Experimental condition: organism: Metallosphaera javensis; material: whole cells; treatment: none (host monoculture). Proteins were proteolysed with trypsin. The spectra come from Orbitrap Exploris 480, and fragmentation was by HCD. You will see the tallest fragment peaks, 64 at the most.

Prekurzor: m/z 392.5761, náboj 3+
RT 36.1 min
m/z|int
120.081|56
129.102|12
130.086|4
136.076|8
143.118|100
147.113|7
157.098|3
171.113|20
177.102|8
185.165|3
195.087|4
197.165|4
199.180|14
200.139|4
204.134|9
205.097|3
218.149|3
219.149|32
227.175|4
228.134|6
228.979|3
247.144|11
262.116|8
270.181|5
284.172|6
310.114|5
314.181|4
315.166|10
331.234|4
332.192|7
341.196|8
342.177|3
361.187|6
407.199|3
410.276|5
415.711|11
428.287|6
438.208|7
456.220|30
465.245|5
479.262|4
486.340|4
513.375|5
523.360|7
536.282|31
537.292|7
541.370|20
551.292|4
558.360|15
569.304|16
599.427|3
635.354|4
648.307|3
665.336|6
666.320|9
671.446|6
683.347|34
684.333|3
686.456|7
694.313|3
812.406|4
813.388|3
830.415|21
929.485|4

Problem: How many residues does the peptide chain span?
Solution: It has 11 residues.

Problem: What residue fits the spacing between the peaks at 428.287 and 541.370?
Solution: The gap comes to 113.083. The residue that fits is leucine or isoleucine (L/I), residue mass 113.084.

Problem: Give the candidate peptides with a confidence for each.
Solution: KLVSLVGFQGK
Certainty: 0.99

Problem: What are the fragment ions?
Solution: 120.081 is imm(F) | 129.102 is y1-18 | 130.086 is y1-17 | 147.113 is y1 | 204.134 is y2 | 270.181 is int LVG | 314.181 is y3-18 | 315.166 is y3-17 | 332.192 is y3 | 410.276 is b4-18 | 428.287 is b4 | 479.262 is y4 | 513.375 is a5 | 523.360 is b5-18 | 536.282 is y5 | 541.370 is b5 | 635.354 is y6

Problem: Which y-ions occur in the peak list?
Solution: y1, y2, y3, y4, y5 and y6.

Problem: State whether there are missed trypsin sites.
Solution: 1, on the C-terminal side of K1.